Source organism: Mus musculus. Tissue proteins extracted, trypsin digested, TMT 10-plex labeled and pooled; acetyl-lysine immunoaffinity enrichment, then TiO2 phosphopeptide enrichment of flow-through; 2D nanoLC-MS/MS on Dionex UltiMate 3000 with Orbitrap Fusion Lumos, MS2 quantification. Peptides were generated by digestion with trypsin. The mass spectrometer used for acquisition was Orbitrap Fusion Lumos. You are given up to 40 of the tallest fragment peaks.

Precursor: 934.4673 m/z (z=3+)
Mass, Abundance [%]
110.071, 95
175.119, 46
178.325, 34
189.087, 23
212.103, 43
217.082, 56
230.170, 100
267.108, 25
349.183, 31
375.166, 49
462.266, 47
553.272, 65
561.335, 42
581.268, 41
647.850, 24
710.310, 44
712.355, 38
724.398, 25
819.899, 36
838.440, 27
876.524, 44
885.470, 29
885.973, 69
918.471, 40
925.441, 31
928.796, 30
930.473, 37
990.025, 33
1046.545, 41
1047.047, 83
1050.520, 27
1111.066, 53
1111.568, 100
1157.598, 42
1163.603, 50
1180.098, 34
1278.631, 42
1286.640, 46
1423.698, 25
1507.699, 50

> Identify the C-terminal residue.
Arginine, i.e. R.

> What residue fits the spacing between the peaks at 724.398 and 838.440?
Difference 114.042, in line with asparagine (N) (residue mass 114.043).

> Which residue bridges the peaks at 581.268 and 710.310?
A gap of 129.042 fits glutamate (E), residue mass 129.043.

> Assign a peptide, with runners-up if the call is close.
1) TDLNHENLK[TMT6plex]GGDDLDPNYVLSSR (0.99)

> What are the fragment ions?
175.12: y1, 349.18: y3, 462.27: y4, 561.34: y5, 724.40: y6, 838.44: y7, 1050.52: y9, 1163.60: y10, 1278.63: y11, 1507.70: y14, 1046.55: y17++, 1111.07: y18++, 217.08: b2, 581.27: b5, 710.31: b6, 647.85: b9++, 819.90: b13++, 918.47: y8-NH3, 925.44: b15-NH3++, 189.09: a2, 553.27: a5, 928.80: precursor-NH3+++, 212.10: PN internal, 267.11: HE internal, 375.17: PNY internal, 110.07: H immonium, 230.17: tag ion, 1047.05: y17++ 13C, 1111.57: y18++ 13C

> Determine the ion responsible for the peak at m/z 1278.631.
The identity of the m/z 1278.631 peak is y11: the last 11 residues (DLDPNYVLSSR), charge 1+.

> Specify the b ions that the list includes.
b2, b5, b6, b9 and b13.

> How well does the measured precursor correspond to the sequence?
The deviation from the calculated m/z of 934.4683 is -1.1 ppm.

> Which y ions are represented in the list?
y1, y3, y4, y5, y6, y7, y9, y10, y11, y14, y17 and y18.